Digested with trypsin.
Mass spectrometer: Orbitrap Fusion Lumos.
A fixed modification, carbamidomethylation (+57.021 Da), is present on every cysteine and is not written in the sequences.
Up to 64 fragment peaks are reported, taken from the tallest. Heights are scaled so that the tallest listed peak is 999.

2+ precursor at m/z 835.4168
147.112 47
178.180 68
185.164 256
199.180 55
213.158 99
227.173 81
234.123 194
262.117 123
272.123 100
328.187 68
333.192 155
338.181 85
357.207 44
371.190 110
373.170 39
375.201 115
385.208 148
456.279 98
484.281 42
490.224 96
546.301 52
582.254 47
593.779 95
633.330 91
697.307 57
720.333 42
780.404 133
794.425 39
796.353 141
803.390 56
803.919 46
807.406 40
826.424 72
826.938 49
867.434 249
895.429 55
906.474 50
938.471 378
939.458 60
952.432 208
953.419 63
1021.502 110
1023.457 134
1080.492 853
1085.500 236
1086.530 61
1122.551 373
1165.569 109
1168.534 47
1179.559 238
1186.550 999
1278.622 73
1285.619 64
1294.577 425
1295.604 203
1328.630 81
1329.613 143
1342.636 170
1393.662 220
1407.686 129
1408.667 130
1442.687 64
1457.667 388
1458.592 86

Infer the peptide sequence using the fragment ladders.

The precursor appears at m/z 835.4168 with charge 2+; its neutral mass is 1668.819 Da.

y series, read from the C-terminus, beginning at water plus a proton (19.018):
y1 147.112: +128.094 = K
y2 333.192: +186.080 = W
y4 546.301: +213.109 = a gap that could be G + R, or N + V
y5 633.330: +87.029 = S
y6 780.404: +147.074 = F
y7 867.434: +87.030 = S
y8 938.471: +71.037 = A
y9 1085.500: +147.029 = M(+15.99)
y10 1186.550: +101.050 = T
y11 1285.619: +99.069 = V
y12 1342.636: +57.017 = G
y13 1457.667: +115.031 = D
Gap from the last y ion to MH+: 212.16 = a gap that could be L/I + V

b ladder, starting at 1.007 for a proton, read from the N-terminus:
b2 213.158: +212.151 = a gap that could be L/I + V
b3 328.187: +115.029 = D
b4 385.208: +57.021 = G
b5 484.281: +99.073 = V
b? 803.390: +319.109 = a gap, not read here

That gives [212.151 Da]DGVTM[Oxidation]ASFS[213.109 Da]WK; these steps do not settle the rest.

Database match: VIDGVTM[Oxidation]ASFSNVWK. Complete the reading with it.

- VI: calculated 212.152, observed 212.151
- NV: calculated 213.111, observed 213.109
The peptide's calculated mass is 1668.818 Da.

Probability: 99%
Assigned peaks: y10 at 1186.550, y13 at 1457.667, y8 at 938.471, y10-CH4SO at 1122.551, a2 at 185.164, y7 at 867.434, y9 at 1085.500, y13-CH4SO at 1393.662, y12 at 1342.636, y2 at 333.192, b4 at 385.208, y6 at 780.404, y9-CH4SO at 1021.502, DGV internal at 272.123, b2 at 213.158, a5 at 456.279, y10++ at 593.779, y5 at 633.330, b9-CH4SO at 826.424, b3 at 328.187, y11 at 1285.619, b8 at 803.390, y4 at 546.301, y10-H2O at 1168.534, y1 at 147.112, b5 at 484.281, y13-H2O++ at 720.333, DGVT internal at 373.170
Further peaks fit a co-eluting peptide: NFIDVGAGVVDEDYR [z=2] - b2 at 262.117, y2 at 338.181, b3 at 375.201, b4 at 490.224, y8 at 952.432, y10 at 1080.492, y11 at 1179.559